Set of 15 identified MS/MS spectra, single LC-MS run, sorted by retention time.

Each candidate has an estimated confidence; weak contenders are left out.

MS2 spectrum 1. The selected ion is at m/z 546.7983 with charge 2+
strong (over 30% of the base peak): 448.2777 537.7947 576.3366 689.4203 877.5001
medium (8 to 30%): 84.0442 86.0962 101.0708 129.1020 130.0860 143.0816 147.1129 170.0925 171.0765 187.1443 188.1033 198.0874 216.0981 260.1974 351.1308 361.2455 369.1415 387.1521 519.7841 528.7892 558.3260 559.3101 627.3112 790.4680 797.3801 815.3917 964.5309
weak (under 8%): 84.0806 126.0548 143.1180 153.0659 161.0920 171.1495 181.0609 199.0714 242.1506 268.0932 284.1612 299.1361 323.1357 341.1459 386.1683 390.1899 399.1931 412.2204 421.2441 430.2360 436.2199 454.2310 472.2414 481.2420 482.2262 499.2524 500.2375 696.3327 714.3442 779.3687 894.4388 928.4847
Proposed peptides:
  QSSTIQSTIK (confidence 0.99)
Calculated monoisotopic mass: 1091.5823 Da; Precursor error: -0.2 ppm; Intensity explained: 70%; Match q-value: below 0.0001; From protein: LETM1-like protein (KIW84_062264, A0A9D4W7Y5); Residues: 556-565
Marked peaks:
147.11: y(1)
260.20: y(2)
361.25: y(3)
448.28: y(4)
576.34: y(5)
689.42: y(6)
790.47: y(7)
877.50: y(8)
964.53: y(9)
216.10: b(2)
129.10: y(1)-18
130.09: y(1)-17
558.33: y(5)-18
559.31: y(5)-17
198.09: b(2)-18
199.07: b(2)-17
386.17: b(4)-18
387.15: b(4)-17
499.25: b(5)-18
500.24: b(5)-17
627.31: b(6)-18
714.34: b(7)-18
815.39: b(8)-18
101.07: a(1)
188.10: a(2)
537.79: p-18^2
242.15: internal IQ
84.04: Imm-Q-17
84.08: Imm-K-17
86.10: Imm-L/I

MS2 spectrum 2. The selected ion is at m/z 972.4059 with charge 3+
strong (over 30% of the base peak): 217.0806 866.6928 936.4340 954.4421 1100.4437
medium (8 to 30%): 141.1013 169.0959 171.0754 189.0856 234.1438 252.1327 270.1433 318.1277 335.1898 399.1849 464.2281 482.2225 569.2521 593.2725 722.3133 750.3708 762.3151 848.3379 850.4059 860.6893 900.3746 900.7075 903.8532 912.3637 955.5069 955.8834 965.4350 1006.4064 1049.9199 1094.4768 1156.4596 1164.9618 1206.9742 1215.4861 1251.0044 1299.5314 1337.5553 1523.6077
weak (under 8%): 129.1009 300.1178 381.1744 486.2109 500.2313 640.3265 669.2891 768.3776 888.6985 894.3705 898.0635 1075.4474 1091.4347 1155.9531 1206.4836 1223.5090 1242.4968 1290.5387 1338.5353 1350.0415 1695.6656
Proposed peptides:
  TDTPATETSTSQGDGENEEDKEEETSK (confidence 0.99)
Calculated monoisotopic mass: 2914.1959 Da; Precursor error: -0.0 ppm; Intensity explained: 70%; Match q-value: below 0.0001; From protein: Calnexin homolog (KIW84_071049, A0A9D4ZT44); Residues: 503-529
Marked peaks:
234.14: y(2)
335.19: y(3)
464.23: y(4)
593.27: y(5)
722.31: y(6)
850.41: y(7)
965.44: y(8)
1094.48: y(9)
1223.51: y(10)
1337.56: y(11)
669.29: y(11)^2
1523.61: y(13)
762.32: y(13)^2
1695.67: y(15)
848.34: y(15)^2
912.36: y(16)^2
955.88: y(17)^2
1006.41: y(18)^2
1049.92: y(19)^2
1100.44: y(20)^2
1164.96: y(21)^2
1215.49: y(22)^2
1251.00: y(23)^2
1299.53: y(24)^2
866.69: y(24)^3
1350.04: y(25)^2
900.37: y(25)^3
217.08: b(2)
318.13: b(3)
486.21: b(5)
129.10: y(1)-18
1206.48: y(10)-17
903.85: y(16)-17^2
1091.43: y(20)-18^2
1155.95: y(21)-18^2
1156.46: y(21)-17^2
1206.97: y(22)-17^2
1242.50: y(23)-17^2
1290.54: y(24)-18^2
300.12: b(3)-18
569.25: b(6)-18
189.09: a(2)
141.10: internal PA-28
169.10: internal PA
252.13: internal TPA-18
270.14: internal TPA
399.18: internal PATE
500.23: internal PATET
900.71: y(25)^3+i

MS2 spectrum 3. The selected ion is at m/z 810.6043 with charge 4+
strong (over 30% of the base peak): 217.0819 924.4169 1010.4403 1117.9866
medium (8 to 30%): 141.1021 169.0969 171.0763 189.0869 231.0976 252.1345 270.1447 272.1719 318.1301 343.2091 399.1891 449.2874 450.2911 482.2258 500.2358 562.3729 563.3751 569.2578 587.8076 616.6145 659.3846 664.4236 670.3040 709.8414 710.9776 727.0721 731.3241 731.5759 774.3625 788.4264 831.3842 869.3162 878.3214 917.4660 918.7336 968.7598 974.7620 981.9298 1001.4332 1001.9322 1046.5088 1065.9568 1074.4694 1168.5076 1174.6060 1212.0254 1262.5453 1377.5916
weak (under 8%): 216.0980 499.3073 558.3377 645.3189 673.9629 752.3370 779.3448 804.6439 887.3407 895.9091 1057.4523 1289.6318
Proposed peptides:
  TDTPATETSTSQGDGENEEDKEEETSKAPR (confidence 0.99)
Calculated monoisotopic mass: 3238.3869 Da; Precursor error: +0.4 ppm; Intensity explained: 81%; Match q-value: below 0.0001; From protein: Calnexin homolog (KIW84_071049, A0A9D4ZT44); Residues: 503-532
Marked peaks:
272.17: y(2)
343.21: y(3)
558.34: y(5)
659.38: y(6)
788.43: y(7)
917.47: y(8)
1046.51: y(9)
1174.61: y(10)
587.81: y(10)^2
1289.63: y(11)
645.32: y(11)^2
709.84: y(12)^2
774.36: y(13)^2
831.38: y(14)^2
895.91: y(15)^2
924.42: y(16)^2
616.61: y(16)^3
981.93: y(17)^2
1010.44: y(18)^2
673.96: y(18)^3
1074.47: y(19)^2
1117.99: y(20)^2
1168.51: y(21)^2
779.34: y(21)^3
1212.03: y(22)^2
1262.55: y(23)^2
1377.59: y(25)^2
918.73: y(25)^3
974.76: y(27)^3
731.32: y(27)^4
217.08: b(2)
318.13: b(3)
1001.43: y(18)-18^2
1001.93: y(18)-17^2
1065.96: y(19)-17^2
569.26: b(6)-18
189.09: a(2)
141.10: internal PA-28
169.10: internal PA
216.10: internal SQ
231.10: internal TE
252.13: internal TPA-18
270.14: internal TPA
399.19: internal PATE
500.24: internal PATET
731.58: y(27)^4+i

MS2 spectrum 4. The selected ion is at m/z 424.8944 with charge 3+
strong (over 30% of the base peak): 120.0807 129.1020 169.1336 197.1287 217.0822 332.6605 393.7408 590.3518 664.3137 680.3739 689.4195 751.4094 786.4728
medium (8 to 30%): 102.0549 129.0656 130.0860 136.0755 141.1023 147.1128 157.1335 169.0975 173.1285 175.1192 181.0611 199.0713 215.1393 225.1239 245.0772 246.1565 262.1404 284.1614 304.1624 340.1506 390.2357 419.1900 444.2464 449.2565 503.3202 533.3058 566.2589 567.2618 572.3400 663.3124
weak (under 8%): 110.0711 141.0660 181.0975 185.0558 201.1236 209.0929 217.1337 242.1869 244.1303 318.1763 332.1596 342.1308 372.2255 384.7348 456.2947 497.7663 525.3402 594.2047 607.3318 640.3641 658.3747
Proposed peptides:
  ELDEPVSLKDK (confidence 0.99)
Calculated monoisotopic mass: 1271.6609 Da; Precursor error: +0.4 ppm; Intensity explained: 43%; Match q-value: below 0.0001; From protein: Calnexin homolog (KIW84_071049, A0A9D4ZT44); Residues: 88-98
Marked peaks:
147.11: y(1)
262.14: y(2)
390.24: y(3)
503.32: y(4)
590.35: y(5)
689.42: y(6)
786.47: y(7)
393.74: y(7)^2
129.10: y(1)-18
130.09: y(1)-17
244.13: y(2)-18
372.23: y(3)-18
572.34: y(5)-18
384.73: y(7)-18^2
449.26: y(8)-18^2
225.12: b(2)-18
340.15: b(3)-18
102.05: a(1)
215.14: a(2)
284.16: internal PVS
342.13: internal DEP
444.25: internal SLKD
525.34: internal PVSLK
640.36: internal PVSLKD

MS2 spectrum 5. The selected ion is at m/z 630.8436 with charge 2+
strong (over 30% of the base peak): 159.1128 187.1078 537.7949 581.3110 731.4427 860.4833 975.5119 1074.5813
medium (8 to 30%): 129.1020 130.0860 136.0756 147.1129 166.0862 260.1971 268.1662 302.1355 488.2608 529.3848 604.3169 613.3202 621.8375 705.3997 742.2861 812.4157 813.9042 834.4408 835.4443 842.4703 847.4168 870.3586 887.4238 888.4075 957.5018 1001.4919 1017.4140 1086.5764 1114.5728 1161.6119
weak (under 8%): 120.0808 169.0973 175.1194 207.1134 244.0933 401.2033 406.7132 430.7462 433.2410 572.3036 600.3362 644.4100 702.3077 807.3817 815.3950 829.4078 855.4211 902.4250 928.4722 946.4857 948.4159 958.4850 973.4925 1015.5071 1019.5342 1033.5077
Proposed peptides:
  VSVDESDRLLK (confidence 0.85)
  VSVDESDRLIK (confidence 0.15)
The I/L forms fit the peaks equally well.
Calculated monoisotopic mass: 1259.6721 Da; Precursor error: +0.4 ppm; Intensity explained: 70%; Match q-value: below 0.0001
Marked peaks, taking the likeliest candidate:
147.11: y(1)
260.20: y(2)
529.38: y(4)
644.41: y(5)
731.44: y(6)
860.48: y(7)
430.75: y(7)^2
975.51: y(8)
488.26: y(8)^2
1074.58: y(9)
537.79: y(9)^2
1161.61: y(10)
581.31: y(10)^2
187.11: b(2)
401.20: b(4)
888.41: b(8)
1001.49: b(9)
1114.57: b(10)
129.10: y(1)-18
130.09: y(1)-17
842.47: y(7)-18
957.50: y(8)-18
958.49: y(8)-17
572.30: y(10)-18^2
169.10: b(2)-18
268.17: b(3)-18
159.11: a(2)
973.49: a(9)
1086.58: a(10)
621.84: p-18^2
302.14: internal SVD

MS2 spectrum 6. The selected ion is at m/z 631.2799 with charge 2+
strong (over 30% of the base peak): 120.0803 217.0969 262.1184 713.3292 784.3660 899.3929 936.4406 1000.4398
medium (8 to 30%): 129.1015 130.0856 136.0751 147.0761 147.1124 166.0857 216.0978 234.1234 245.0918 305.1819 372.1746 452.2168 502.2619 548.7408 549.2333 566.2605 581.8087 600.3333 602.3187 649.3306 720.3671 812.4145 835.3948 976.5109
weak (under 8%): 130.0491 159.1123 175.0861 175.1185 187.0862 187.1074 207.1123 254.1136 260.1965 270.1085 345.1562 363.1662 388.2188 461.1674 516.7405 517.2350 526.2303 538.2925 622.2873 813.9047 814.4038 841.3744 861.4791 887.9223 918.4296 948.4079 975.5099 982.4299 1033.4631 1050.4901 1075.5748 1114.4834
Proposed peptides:
  FNTDAFNM[Oxidation]GTK (confidence 0.99)
Calculated monoisotopic mass: 1260.5445 Da; Precursor error: +0.6 ppm; Intensity explained: 69%; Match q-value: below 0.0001; From protein: AIG1-type G domain-containing protein (KIW84_050071, A0A9D4WKN5); Residues: 557-567
Marked peaks:
147.11: y(1)
305.18: y(3)
452.22: y(4)
566.26: y(5)
713.33: y(6)
784.37: y(7)
899.39: y(8)
1000.44: y(9)
1114.48: y(10)
262.12: b(2)
363.17: b(3)
549.23: b(5)
129.10: y(1)-18
130.09: y(1)-17
388.22: y(4)-64
502.26: y(5)-64
649.33: y(6)-64
720.37: y(7)-64
835.39: y(8)-64
936.44: y(9)-64
982.43: y(9)-18
1050.49: y(10)-64
548.74: y(10)-18^2
245.09: b(2)-17
345.16: b(3)-18
461.17: b(4)-17
234.12: a(2)
216.10: internal NT
120.08: Imm-F

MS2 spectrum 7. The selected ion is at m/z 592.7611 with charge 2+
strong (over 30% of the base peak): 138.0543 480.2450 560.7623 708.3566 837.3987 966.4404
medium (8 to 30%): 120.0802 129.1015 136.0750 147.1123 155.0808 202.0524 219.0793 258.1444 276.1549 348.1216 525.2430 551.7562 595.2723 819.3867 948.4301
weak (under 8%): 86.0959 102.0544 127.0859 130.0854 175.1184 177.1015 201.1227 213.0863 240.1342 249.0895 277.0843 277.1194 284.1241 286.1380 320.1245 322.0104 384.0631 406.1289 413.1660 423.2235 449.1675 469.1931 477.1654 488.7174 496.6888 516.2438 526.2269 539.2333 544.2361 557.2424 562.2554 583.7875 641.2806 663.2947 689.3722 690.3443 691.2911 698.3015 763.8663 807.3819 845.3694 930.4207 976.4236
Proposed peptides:
  AM[Oxidation]EELDGFEK (confidence 0.99)
Calculated monoisotopic mass: 1183.5067 Da; Precursor error: +0.8 ppm; Intensity explained: 70%; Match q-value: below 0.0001; From protein: Uncharacterized protein (KIW84_072102, A0A9D4ZVL1); Residues: 315-324
Marked peaks:
147.11: y(1)
276.15: y(2)
423.22: y(3)
480.25: y(4)
595.27: y(5)
708.36: y(6)
837.40: y(7)
966.44: y(8)
557.24: y(9)^2
219.08: b(2)
348.12: b(3)
477.17: b(4)
129.10: y(1)-18
130.09: y(1)-17
258.14: y(2)-18
690.34: y(6)-18
819.39: y(7)-18
948.43: y(8)-18
525.24: y(9)-64^2
155.08: b(2)-64
284.12: b(3)-64
413.17: b(4)-64
641.28: b(6)-64
698.30: b(7)-64
845.37: b(8)-64
320.12: a(3)
449.17: a(4)
560.76: p-64^2
249.09: internal M[Oxidation]E-28
277.08: internal M[Oxidation]E
277.12: internal FE
286.14: internal LDG
406.13: internal M[Oxidation]EE
86.10: Imm-L/I
102.05: Imm-E
120.08: Imm-F

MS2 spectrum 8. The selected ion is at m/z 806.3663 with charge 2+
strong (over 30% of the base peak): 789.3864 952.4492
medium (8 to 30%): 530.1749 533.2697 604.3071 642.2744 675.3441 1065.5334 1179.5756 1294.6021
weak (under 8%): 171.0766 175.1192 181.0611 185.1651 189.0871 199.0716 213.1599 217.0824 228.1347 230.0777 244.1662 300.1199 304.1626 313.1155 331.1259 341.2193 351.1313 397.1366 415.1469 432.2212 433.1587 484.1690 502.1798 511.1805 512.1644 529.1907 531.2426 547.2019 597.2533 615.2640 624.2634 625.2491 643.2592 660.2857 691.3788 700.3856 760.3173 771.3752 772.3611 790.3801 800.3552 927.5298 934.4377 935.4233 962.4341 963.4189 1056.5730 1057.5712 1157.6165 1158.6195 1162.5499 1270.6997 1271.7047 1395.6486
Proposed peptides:
  ESTDNLYNAATQER (confidence 0.99)
Calculated monoisotopic mass: 1610.7172 Da; Precursor error: +0.5 ppm; Intensity explained: 79%; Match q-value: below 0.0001; From protein: Inactive ATP-dependent zinc metalloprotease FTSHI 1 (KIW84_070709, A0A9D4VH19); Residues: 520-533
Marked peaks:
175.12: y(1)
304.16: y(2)
432.22: y(3)
533.27: y(4)
604.31: y(5)
675.34: y(6)
789.39: y(7)
952.45: y(8)
1065.53: y(9)
1179.58: y(10)
1294.60: y(11)
1395.65: y(12)
217.08: b(2)
433.16: b(4)
547.20: b(5)
660.29: b(6)
771.38: y(7)-18
772.36: y(7)-17
934.44: y(8)-18
935.42: y(8)-17
1162.55: y(10)-17
199.07: b(2)-18
300.12: b(3)-18
415.15: b(4)-18
529.19: b(5)-18
530.17: b(5)-17
642.27: b(6)-18
643.26: b(6)-17
189.09: a(2)
228.13: internal NL
230.08: internal DN
313.12: internal TDN-18
331.13: internal TDN
Probably co-isolated: IVQLTEEAQLNKPK, 2+, precursor 805.96. Ions: b(2) 213.16, y(2) 244.17, b(3) 341.22, y(8) 927.53, y(9) 1056.57, y(10) 1157.62, y(11) 1270.70

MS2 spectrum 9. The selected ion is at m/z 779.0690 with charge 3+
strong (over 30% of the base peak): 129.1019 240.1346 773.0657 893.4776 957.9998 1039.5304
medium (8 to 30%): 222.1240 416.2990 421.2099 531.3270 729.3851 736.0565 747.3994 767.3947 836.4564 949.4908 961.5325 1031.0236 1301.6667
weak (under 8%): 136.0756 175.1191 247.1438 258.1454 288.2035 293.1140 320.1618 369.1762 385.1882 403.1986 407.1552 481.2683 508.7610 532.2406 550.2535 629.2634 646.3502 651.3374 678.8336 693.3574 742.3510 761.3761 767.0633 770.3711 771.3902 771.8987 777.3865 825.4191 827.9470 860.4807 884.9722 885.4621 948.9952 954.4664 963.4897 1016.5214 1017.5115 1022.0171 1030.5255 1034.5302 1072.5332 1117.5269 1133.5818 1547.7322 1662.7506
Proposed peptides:
  EKYENLTRPAGDTLTDDKLR (confidence 0.99)
Calculated monoisotopic mass: 2334.1816 Da; Precursor error: +1.5 ppm; Intensity explained: 82%; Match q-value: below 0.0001
Marked peaks:
175.12: y(1)
288.20: y(2)
416.30: y(3)
531.33: y(4)
646.35: y(5)
747.40: y(6)
860.48: y(7)
961.53: y(8)
481.27: y(8)^2
1133.58: y(10)
1301.67: y(12)
651.34: y(12)^2
729.39: y(13)^2
836.46: y(15)^2
893.48: y(16)^2
958.00: y(17)^2
1039.53: y(18)^2
693.36: y(18)^3
736.06: y(19)^3
258.15: b(2)
421.21: b(3)
550.25: b(4)
777.39: b(6)
1034.53: b(8)
827.95: y(15)-17^2
884.97: y(16)-17^2
949.00: y(17)-18^2
949.49: y(17)-17^2
1030.53: y(18)-18^2
1031.02: y(18)-17^2
240.13: b(2)-18
403.20: b(3)-18
532.24: b(4)-18
1016.52: b(8)-18
1017.51: b(8)-17
508.76: b(8)-18^2
678.83: b(12)-18^2
1072.53: b(19)-17^2
773.07: p-18^3
293.11: internal YE
407.16: internal YEN
136.08: Imm-Y

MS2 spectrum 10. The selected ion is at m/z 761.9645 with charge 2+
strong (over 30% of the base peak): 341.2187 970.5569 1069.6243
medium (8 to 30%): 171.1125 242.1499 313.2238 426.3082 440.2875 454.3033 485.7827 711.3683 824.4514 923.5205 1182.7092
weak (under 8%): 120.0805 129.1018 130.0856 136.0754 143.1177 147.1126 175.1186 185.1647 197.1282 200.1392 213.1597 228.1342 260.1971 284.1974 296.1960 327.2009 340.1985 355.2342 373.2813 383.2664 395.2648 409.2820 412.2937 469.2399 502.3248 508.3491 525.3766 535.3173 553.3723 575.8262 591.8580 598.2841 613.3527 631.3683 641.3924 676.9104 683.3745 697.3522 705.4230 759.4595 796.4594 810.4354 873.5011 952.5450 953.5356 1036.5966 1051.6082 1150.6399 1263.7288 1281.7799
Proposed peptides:
  LGAVIVPNKEEILK (confidence 0.99)
Calculated monoisotopic mass: 1521.9130 Da; Precursor error: +0.9 ppm; Intensity explained: 85%; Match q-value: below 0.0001; From protein: Acyl-activating enzyme 16 (KIW84_052949, A0A9D5AI35); Residues: 625-638
Marked peaks:
147.11: y(1)
260.20: y(2)
373.28: y(3)
502.32: y(4)
631.37: y(5)
759.46: y(6)
873.50: y(7)
970.56: y(8)
485.78: y(8)^2
1069.62: y(9)
535.32: y(9)^2
1182.71: y(10)
591.86: y(10)^2
1281.78: y(11)
641.39: y(11)^2
676.91: y(12)^2
705.42: y(13)^2
171.11: b(2)
242.15: b(3)
341.22: b(4)
454.30: b(5)
553.37: b(6)
1150.64: b(11)
575.83: b(11)^2
1263.73: b(12)
129.10: y(1)-18
130.09: y(1)-17
613.35: y(5)-18
952.55: y(8)-18
953.54: y(8)-17
1051.61: y(9)-18
143.12: a(2)
313.22: a(4)
426.31: a(5)
525.38: a(6)
185.16: internal VI-28
197.13: internal VP
213.16: internal VI
228.13: internal GAV
284.20: internal AVI
340.20: internal PNK
383.27: internal AVIV
409.28: internal VIVP
469.24: internal PNKE
598.28: internal PNKEE
711.37: internal PNKEEI

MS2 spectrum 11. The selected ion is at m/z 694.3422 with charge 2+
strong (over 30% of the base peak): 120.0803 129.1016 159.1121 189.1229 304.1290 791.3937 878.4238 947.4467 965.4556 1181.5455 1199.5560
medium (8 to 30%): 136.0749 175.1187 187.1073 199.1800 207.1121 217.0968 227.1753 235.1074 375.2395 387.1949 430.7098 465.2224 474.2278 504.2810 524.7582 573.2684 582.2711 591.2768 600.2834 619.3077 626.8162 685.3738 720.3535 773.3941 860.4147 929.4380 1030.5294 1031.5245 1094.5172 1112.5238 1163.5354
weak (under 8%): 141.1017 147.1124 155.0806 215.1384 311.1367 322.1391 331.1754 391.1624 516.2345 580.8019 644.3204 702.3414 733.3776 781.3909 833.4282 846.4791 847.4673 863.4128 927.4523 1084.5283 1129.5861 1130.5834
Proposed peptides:
  KFVEDTASSFSVA (confidence 0.90)
  KVFEDTASSFSVA (confidence 0.10)
Two adjacent residues could be the other way round.
Calculated monoisotopic mass: 1386.6667 Da; Precursor error: +2.3 ppm; Intensity explained: 71%; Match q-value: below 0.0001; From protein: Oxygen-evolving enhancer protein 2, chloroplastic (PSBP, P16059); Residues: 247-259
Marked peaks, taking the likeliest candidate:
189.12: y(2)
375.24: b(3)
504.28: b(4)
619.31: b(5)
720.35: b(6)
791.39: b(7)
878.42: b(8)
965.46: b(9)
1112.52: b(10)
1199.56: b(11)
600.28: b(11)^2
702.34: b(6)-18
387.19: b(7)-18^2
860.41: b(8)-18
430.71: b(8)-18^2
947.45: b(9)-18
474.23: b(9)-18^2
1094.52: b(10)-18
1181.55: b(11)-18
591.28: b(11)-18^2
1084.53: a(10)
159.11: internal SV-28
187.11: internal SV
207.11: internal SF-28
217.10: internal SF-18
235.11: internal SF
304.13: internal SSF-18
322.14: internal SSF
120.08: Imm-F

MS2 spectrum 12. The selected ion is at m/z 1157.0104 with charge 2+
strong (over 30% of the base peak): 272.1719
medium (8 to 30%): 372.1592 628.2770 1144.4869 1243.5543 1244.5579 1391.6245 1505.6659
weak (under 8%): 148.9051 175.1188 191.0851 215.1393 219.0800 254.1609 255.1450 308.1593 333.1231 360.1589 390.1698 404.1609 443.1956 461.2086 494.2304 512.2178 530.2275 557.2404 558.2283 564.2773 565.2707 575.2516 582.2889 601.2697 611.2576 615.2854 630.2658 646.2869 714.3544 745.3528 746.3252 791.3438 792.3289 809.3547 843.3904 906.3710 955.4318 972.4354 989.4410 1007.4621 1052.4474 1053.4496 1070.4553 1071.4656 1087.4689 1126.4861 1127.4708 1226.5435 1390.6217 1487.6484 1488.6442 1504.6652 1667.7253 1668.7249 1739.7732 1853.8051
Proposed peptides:
  ELM[Oxidation]ANAYNFVGDEEVNNDPR (confidence 0.99)
Calculated monoisotopic mass: 2312.0015 Da; Precursor error: +2.0 ppm; Intensity explained: 85%; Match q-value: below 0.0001; From protein: Protein phosphatase (KIW84_054374, A0A9D5AHD3); Residues: 112-131
Marked peaks:
175.12: y(1)
272.17: y(2)
615.29: y(5)
714.35: y(6)
843.39: y(7)
972.44: y(8)
1087.47: y(9)
1144.49: y(10)
1243.55: y(11)
1390.62: y(12)
1504.67: y(13)
1667.73: y(14)
390.17: b(3)
461.21: b(4)
575.25: b(5)
646.29: b(6)
809.35: b(7)
1070.46: b(9)
1226.54: b(11)
254.16: y(2)-18
255.15: y(2)-17
1126.49: y(10)-18
1127.47: y(10)-17
1487.65: y(13)-17
372.16: b(3)-18
443.20: b(4)-18
557.24: b(5)-18
558.23: b(5)-17
582.29: b(6)-64
628.28: b(6)-18
745.35: b(7)-64
791.34: b(7)-18
792.33: b(7)-17
906.37: b(8)-17
1052.45: b(9)-18
215.14: a(2)
191.09: internal M[Oxidation]A-28
219.08: internal M[Oxidation]A
333.12: internal M[Oxidation]AN
404.16: internal M[Oxidation]ANA
1244.56: y(11)+i
1488.64: y(13)-17+i
1505.67: y(13)+i

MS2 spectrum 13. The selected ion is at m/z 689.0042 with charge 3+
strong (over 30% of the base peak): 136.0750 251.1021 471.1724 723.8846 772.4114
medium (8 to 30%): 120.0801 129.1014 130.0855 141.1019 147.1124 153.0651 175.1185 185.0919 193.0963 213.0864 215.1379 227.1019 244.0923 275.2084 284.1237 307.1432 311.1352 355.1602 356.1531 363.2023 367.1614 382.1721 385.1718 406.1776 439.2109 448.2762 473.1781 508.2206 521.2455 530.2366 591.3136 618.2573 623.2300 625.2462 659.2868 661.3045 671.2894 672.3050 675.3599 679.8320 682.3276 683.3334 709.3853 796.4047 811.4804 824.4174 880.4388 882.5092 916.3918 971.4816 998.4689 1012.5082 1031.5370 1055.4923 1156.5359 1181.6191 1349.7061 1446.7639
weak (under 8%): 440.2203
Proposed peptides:
  DYQDPPPAPLFDSAEFKK (confidence 0.98)
Calculated monoisotopic mass: 2063.9840 Da; Precursor error: +3.3 ppm; Intensity explained: 47%; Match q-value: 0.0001; From protein: Aquaporin PIP2-7 (PIP2-2, W0M6C5); Residues: 18-35
Marked peaks:
147.11: y(1)
275.21: y(2)
709.39: y(6)
824.42: y(7)
971.48: y(8)
1181.62: y(10)
591.31: y(10)^2
1349.71: y(12)
675.36: y(12)^2
1446.76: y(13)
723.88: y(13)^2
772.41: y(14)^2
129.10: y(1)-18
130.09: y(1)-17
251.10: a(2)
683.33: p-17^3
185.09: internal DP-28
213.09: internal DP
244.09: internal QD
363.20: internal PPPA
120.08: Imm-F
136.08: Imm-Y

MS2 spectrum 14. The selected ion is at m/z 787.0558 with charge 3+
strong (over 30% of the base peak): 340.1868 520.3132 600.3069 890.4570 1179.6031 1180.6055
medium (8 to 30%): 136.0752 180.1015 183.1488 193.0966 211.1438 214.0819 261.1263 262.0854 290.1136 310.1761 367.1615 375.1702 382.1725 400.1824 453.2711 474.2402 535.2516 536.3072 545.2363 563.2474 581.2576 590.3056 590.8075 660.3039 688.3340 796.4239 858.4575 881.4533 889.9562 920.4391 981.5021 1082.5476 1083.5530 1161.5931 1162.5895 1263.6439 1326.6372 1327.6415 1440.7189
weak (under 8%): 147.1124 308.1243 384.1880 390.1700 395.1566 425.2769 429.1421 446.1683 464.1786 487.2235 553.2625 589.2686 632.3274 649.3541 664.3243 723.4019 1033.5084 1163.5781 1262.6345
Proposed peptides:
  SSGYSVPLEIM[Oxidation]PTGQFEPLYK (confidence 0.99)
Calculated monoisotopic mass: 2358.1454 Da; Precursor error: +0.1 ppm; Intensity explained: 75%; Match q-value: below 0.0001; From protein: Cytochrome P450 monooxygenase 37 (KIW84_044339, A0A9D5AVA3); Residues: 316-336
Marked peaks:
147.11: y(1)
310.18: y(2)
520.31: y(4)
649.35: y(5)
796.42: y(6)
981.50: y(8)
1082.55: y(9)
1179.60: y(10)
590.31: y(10)^2
1326.64: y(11)
889.96: y(15)^2
395.16: b(4)
581.26: b(6)
920.44: b(9)
632.33: y(5)-17
1161.59: y(10)-18
1162.59: y(10)-17
1262.63: y(11)-64
214.08: b(3)-18
464.18: b(5)-18
563.25: b(6)-18
660.30: b(7)-18
367.16: a(4)
553.26: a(6)
183.15: internal PL-28
211.14: internal PL
261.13: internal IM[Oxidation]
290.11: internal SGY-18
308.12: internal SGY
340.19: internal PLE
384.19: internal PTGQ
390.17: internal EIM[Oxidation]
453.27: internal PLEI
487.22: internal EIM[Oxidation]P
600.31: internal PLEIM[Oxidation]
136.08: Imm-Y
590.81: y(10)^2+i
1083.55: y(9)+i
1180.61: y(10)+i
1263.64: y(11)-64+i
1327.64: y(11)+i

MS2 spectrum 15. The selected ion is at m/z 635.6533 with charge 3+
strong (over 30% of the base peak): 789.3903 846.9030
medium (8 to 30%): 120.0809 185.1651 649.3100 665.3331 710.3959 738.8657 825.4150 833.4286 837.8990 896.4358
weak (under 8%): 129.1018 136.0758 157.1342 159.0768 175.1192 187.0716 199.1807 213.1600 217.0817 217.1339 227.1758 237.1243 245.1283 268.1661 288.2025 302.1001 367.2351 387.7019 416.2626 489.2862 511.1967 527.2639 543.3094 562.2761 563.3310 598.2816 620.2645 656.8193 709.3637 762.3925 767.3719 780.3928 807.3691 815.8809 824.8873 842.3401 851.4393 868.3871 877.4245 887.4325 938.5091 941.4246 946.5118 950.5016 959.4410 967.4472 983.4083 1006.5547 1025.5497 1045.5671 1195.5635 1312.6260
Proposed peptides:
  GEDASIESAVIAISNC[Carbamidomethyl]LR (confidence 0.90)
Calculated monoisotopic mass: 1903.9309 Da; Precursor error: +3.7 ppm; Intensity explained: 13%; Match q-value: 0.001; From protein: TPM domain-containing protein (KIW84_061990, A0A9D5A330); Residues: 213-230
Marked peaks:
175.12: y(1)
288.20: y(2)
562.28: y(4)
649.31: y(5)
762.39: y(6)
833.43: y(7)
946.51: y(8)
187.07: b(2)
302.10: b(3)
959.44: b(10)
941.42: b(10)-18
159.08: a(2)

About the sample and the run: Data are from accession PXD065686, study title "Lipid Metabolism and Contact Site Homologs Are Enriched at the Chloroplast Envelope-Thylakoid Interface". Sample organism: Lathyrus oleraceus. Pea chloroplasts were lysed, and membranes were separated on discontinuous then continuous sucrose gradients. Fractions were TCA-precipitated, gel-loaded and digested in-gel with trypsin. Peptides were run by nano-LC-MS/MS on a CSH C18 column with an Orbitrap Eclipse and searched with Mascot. Sample conditions: material: chloroplast membrane fraction; extract: sucrose gradient membrane fraction, in-gel tryptic digest. Proteins were digested with trypsin. Acquisition was done on Orbitrap Eclipse.